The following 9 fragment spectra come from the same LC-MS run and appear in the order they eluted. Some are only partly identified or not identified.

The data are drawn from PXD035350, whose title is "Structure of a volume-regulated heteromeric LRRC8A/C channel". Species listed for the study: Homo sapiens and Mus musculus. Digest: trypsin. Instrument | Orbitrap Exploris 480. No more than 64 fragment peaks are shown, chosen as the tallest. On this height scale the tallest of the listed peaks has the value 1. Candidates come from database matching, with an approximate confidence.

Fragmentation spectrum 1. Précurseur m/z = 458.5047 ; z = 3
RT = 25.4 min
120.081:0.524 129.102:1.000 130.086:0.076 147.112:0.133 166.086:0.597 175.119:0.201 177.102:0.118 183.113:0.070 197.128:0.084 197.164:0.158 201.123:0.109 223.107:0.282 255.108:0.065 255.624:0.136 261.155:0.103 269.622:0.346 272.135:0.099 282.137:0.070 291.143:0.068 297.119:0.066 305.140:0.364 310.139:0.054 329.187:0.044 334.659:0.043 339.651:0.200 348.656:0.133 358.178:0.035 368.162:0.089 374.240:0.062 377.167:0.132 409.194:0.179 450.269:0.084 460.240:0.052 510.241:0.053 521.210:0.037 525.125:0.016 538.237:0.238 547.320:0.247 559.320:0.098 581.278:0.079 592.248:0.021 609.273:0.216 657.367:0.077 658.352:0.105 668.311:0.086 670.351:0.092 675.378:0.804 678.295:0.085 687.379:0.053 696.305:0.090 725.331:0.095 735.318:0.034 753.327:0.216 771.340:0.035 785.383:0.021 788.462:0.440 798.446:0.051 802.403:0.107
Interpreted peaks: no ion series assigned
Shortlist: no confident match

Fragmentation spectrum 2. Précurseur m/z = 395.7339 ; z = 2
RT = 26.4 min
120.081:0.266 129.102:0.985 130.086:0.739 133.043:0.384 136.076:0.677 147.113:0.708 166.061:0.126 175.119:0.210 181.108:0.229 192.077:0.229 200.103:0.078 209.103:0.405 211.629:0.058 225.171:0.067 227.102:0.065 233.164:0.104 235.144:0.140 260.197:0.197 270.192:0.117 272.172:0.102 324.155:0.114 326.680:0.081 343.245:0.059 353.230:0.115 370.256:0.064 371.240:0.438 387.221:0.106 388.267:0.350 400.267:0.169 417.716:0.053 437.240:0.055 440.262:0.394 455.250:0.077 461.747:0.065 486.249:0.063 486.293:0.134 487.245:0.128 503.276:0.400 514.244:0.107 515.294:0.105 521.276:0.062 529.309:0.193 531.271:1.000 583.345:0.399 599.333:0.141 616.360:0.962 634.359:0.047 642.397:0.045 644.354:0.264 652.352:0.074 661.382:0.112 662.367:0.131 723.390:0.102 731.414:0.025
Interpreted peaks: no ion series assigned
Shortlist: no reliable match

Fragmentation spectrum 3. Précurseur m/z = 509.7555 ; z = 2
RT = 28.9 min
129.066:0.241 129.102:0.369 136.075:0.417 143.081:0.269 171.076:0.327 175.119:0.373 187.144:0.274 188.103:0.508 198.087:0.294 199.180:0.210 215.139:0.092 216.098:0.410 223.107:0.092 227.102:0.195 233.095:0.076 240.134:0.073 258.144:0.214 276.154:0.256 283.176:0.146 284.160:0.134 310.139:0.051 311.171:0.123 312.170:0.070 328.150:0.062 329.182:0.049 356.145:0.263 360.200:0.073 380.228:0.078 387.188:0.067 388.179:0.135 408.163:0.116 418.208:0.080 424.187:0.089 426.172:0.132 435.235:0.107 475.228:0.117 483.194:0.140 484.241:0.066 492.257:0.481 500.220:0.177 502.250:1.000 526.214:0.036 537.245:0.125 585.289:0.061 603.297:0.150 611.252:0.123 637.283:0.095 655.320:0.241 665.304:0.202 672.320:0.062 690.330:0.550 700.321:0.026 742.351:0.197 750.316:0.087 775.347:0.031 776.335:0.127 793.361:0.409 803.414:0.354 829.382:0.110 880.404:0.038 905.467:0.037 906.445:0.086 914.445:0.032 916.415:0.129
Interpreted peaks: no ion series assigned
Shortlist: none found
Some peaks fit a peptide that may have been co-isolated: HGSGSGQSSSYGPYR (3+, m/z 509.56): y1 at 175.119 | b5 at 426.172 | y3 at 435.235 | b6 at 483.194 | y4 at 492.257 | b7 at 611.252 | y5 at 655.320 | y6 at 742.351 | y7 at 829.382 | y8 at 916.415

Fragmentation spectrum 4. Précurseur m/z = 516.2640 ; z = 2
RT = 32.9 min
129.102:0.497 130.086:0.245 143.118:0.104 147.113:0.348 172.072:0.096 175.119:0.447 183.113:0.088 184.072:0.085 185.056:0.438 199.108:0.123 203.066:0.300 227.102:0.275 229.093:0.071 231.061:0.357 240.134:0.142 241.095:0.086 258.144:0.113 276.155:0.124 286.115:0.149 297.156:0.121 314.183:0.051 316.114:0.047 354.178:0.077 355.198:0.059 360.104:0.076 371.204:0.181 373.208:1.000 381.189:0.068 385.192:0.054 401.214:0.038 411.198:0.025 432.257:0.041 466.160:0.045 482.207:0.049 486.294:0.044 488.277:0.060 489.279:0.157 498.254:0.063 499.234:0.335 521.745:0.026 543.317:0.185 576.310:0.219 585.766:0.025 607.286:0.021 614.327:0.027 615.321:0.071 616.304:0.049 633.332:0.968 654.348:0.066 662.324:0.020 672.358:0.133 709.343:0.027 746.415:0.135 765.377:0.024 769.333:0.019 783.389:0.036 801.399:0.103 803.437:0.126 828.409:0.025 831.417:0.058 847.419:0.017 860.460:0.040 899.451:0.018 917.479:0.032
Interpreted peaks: no ion series assigned
Shortlist: unassigned

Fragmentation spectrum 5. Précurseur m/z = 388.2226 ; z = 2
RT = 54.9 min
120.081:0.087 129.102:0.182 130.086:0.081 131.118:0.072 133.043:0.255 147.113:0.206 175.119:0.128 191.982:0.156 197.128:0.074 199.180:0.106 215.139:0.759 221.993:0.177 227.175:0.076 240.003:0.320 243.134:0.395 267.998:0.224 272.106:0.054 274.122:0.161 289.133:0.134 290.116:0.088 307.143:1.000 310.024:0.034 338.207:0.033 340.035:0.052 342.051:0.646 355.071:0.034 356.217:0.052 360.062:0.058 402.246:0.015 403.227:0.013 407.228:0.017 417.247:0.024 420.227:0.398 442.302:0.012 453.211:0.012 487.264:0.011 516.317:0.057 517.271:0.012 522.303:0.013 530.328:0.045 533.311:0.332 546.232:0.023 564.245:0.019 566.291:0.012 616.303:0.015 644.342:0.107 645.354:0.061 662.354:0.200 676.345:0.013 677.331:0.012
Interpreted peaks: no ion series assigned
Shortlist: none found

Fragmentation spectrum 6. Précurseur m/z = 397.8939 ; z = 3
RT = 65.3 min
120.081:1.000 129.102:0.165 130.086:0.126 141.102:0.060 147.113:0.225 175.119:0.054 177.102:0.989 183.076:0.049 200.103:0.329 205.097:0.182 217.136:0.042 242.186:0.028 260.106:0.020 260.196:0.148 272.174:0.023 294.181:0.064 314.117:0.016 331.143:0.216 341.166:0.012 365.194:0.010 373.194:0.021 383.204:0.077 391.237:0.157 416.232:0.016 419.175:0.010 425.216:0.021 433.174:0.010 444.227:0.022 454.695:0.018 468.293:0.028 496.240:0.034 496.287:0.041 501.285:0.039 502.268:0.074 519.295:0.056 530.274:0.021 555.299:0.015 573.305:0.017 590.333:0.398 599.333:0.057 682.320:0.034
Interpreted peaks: no ion series assigned
Shortlist: unknown

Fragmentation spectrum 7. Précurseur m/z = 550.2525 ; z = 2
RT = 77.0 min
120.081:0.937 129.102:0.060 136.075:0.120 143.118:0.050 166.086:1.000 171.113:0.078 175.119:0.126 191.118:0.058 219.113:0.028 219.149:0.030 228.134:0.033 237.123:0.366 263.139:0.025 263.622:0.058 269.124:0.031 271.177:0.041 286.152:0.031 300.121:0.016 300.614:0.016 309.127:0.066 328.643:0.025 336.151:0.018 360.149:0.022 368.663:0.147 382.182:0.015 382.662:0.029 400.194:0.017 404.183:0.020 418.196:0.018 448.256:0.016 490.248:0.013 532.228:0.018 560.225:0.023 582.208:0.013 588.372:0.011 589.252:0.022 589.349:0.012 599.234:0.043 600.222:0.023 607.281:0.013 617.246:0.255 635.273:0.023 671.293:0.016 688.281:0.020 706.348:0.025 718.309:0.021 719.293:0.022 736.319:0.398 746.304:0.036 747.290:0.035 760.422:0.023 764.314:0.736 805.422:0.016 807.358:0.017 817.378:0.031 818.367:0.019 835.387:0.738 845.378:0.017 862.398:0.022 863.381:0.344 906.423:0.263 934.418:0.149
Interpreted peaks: no ion series assigned
Shortlist: no peptide assigned

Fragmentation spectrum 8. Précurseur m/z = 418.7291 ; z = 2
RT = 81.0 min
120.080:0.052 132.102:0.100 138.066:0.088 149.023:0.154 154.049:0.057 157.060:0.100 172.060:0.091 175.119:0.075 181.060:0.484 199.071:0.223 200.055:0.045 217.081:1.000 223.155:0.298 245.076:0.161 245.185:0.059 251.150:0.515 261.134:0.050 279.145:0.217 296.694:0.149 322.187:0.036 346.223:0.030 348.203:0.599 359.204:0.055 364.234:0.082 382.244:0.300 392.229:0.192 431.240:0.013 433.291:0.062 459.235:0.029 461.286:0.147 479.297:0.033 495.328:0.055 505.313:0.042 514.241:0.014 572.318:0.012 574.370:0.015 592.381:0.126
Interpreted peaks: no ion series assigned
Shortlist: none found

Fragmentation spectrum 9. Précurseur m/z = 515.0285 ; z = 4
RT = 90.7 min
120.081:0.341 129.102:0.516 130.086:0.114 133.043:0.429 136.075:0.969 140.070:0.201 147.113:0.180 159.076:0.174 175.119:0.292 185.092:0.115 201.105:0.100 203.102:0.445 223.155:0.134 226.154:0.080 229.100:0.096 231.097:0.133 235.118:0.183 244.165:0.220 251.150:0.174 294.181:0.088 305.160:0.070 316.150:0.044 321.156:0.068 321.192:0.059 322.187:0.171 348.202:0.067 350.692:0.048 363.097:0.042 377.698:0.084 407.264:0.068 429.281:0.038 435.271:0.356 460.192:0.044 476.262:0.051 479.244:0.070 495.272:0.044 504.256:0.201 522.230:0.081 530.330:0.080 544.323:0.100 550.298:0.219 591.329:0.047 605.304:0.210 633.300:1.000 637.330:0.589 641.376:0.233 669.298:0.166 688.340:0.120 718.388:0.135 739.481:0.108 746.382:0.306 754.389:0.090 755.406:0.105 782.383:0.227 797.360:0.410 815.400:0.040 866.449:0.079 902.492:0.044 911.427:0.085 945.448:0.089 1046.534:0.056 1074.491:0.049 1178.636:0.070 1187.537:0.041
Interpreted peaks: no ion series assigned
Shortlist: no confident match
Some peaks fit a peptide that may have been co-isolated: ARFEELC[+57.0215]SDLFR (3+, m/z 514.92): y1 at 175.119 | y2 at 322.187 | y3 at 435.271 | b4 at 504.256 | y4 at 550.298 | b5 at 633.300 | y5 at 637.330 | b6 at 746.382 | y6 at 797.360